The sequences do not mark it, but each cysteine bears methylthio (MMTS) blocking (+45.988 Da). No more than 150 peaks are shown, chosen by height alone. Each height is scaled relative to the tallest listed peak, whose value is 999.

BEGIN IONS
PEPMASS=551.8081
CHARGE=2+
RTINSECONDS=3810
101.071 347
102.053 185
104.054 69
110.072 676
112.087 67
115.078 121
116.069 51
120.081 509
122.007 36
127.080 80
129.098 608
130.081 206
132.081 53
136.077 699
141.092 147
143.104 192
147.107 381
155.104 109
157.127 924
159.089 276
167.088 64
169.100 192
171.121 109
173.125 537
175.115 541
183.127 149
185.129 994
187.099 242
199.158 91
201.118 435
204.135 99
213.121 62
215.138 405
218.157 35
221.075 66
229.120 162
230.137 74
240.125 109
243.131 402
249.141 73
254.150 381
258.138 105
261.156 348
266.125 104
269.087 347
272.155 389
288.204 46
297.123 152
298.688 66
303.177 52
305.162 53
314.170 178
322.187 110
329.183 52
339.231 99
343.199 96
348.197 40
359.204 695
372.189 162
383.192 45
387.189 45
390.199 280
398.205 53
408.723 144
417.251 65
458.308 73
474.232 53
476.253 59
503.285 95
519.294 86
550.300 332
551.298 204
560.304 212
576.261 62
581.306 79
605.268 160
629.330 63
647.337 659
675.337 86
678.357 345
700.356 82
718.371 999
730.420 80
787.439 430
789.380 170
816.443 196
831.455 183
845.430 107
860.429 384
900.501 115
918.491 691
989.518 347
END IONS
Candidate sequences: {"IASLASGLEGGK": "secure"}
Precursor error: -1.2 ppm
Cleavages seen: 10 of 11
From protein: Sodium/potassium-transporting ATPase subunit alpha-1 (ATP1A1, P09572)
Protein positions: 268-279
Protein's organism: Gallus gallus
Residues the ladder does not order: G11-K12
Ion assignments: 204.135 (y2) | 261.156 (y3) | 390.199 (y4) | 503.285 (y5) | 560.304 (y6) | 647.337 (y7) | 718.371 (y8) | 831.455 (y9) | 918.491 (y10) | 989.518 (y11) | 185.129 (b2) | 272.155 (b3) | 372.189 (y4-H2O) | 629.330 (y7-H2O) | 700.356 (y8-H2O) | 254.150 (b3-H2O) | 329.183 (int. LASG) | 343.199 (int. ASLA) | 387.189 (int. SGLE)
Another precursor seems to contribute: LEAALMDPSR, charge 2, m/z 551.78; its peaks: 314.170 (b3) | 359.204 (y3) | 474.232 (y4) | 605.268 (y5) | 860.429 (y8)

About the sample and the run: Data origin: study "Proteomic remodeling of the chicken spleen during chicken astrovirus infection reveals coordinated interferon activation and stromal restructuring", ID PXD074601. The sample was taken from Gallus gallus. The sample: strain: specific-pathogen-free White Leghorn; material: spleen; time: 4 days post-infection. Peptides were generated by digestion with trypsin. Spectra were acquired on Q Exactive.